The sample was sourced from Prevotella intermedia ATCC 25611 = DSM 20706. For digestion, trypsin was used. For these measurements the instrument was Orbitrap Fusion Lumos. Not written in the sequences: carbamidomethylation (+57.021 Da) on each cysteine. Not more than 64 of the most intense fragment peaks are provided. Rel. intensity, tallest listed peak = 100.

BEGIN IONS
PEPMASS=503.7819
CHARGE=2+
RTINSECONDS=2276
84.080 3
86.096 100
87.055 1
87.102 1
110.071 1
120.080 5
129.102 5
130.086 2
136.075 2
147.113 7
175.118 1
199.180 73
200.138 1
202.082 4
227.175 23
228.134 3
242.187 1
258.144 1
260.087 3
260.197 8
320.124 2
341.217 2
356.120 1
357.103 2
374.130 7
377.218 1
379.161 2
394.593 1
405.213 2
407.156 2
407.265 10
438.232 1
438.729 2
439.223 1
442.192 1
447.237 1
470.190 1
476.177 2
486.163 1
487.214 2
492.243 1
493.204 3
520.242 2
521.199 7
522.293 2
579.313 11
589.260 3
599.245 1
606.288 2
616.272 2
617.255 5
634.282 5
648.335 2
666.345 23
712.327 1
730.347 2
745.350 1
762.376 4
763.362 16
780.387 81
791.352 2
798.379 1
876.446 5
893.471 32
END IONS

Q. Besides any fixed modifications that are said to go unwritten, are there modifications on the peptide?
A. No, none to report.

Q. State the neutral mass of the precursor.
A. 1005.549 Da, i.e. (m/z − 1.00728) × 2.

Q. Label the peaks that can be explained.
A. 86.096 is imm(L/I) | 780.387 is y7 | 199.180 is a2 | 893.471 is y8 | 666.345 is y6 | 227.175 is b2 | 763.362 is y7-NH3 | 579.313 is y5 | 407.265 is y3 | 260.197 is y2 | 374.130 is int(NSGD) | 147.113 is y1 | 120.080 is imm(F) | 129.102 is y1-H2O | 876.446 is y8-NH3 | 762.376 is y7-H2O | 202.082 is int(NS) | 260.087 is int(SGD) | 228.134 is int(LN) | 84.080 is imm(K-NH3) | 130.086 is y1-NH3 | 320.124 is int(GDF) | 522.293 is y4 | 407.156 is int(SGDF) | 341.217 is b3 | 730.347 is b7-NH3 | 438.729 is y8-NH3++ | 648.335 is y6-H2O | 438.232 is y8-H2O++ | 87.055 is imm(N) | 242.187 is y2-H2O | 447.237 is y8++ | 200.138 is int(LN-CO)

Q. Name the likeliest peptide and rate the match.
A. ILNSGDFLK
Confidence in the match: confident